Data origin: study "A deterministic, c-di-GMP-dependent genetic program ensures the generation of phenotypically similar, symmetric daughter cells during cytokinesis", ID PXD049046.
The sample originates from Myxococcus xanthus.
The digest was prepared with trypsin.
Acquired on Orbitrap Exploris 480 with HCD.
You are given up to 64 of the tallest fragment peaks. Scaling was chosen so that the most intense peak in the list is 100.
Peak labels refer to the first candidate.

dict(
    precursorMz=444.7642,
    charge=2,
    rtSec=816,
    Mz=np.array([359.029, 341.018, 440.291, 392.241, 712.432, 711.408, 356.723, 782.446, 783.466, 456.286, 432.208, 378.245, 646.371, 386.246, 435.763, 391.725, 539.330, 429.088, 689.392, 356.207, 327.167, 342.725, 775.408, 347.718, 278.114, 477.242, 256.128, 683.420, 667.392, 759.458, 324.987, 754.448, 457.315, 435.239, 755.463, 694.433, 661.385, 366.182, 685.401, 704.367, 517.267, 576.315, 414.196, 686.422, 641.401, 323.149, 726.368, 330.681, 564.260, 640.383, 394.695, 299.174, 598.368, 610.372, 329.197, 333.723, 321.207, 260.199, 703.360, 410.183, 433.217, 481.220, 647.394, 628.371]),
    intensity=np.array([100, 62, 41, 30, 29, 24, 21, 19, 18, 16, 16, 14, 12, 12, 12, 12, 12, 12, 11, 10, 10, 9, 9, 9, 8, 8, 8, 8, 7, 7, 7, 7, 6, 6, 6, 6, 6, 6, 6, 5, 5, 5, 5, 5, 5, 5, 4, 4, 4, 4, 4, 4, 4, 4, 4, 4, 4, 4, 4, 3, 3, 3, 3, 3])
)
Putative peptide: no reliable match
Precursor neutral mass: 887.514 Da